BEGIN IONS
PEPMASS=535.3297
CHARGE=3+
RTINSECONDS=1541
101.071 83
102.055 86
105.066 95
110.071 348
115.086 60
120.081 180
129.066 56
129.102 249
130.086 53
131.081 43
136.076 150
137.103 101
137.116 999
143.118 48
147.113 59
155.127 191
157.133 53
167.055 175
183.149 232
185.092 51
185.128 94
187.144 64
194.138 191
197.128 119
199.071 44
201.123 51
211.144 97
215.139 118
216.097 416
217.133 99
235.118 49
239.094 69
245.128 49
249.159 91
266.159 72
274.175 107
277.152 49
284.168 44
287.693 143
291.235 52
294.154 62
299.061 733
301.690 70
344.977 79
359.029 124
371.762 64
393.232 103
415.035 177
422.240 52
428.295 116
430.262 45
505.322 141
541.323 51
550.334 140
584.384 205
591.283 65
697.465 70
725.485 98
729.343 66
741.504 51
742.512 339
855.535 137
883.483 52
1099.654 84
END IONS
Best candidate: TGK[Label:13C(6)15N(2)]PLPFGTLGVHK[Label:13C(6)15N(2)]K[Label:13C(6)15N(2)] (99%)
Mass error: +0.0 ppm; Bond coverage: 8 of 14; Source protein: DNA ligase 3 (LIG3, P49916); Residues: 568-582; Protein's organism: Homo sapiens
Fragment matches:
Imm-H	110.071
Imm-F	120.081
a2	131.081
y1-H2O	137.116
y1	155.127
y2	291.235
internal-GVH	294.154
b6²⁺	301.690
y3	428.295
internal-GVHK[Label:13C(6)15N(2)]	430.262
b5	505.322
y10-H2O²⁺	541.323
y10²⁺	550.334
y5	584.384
y6	697.465
y8	855.535
y10	1099.654

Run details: The sample was taken from Homo sapiens. Sample details: strain: HEK293T; material: nuclear extract pull-down; extract: mononucleosome pull-down, in-gel digest; bait: H2AK119ub1 mononucleosome and unmodified H2A mononucleosome mixed. The proteins were cleaved with trypsin. Mass spectrometer Q Exactive, fragmentation HCD.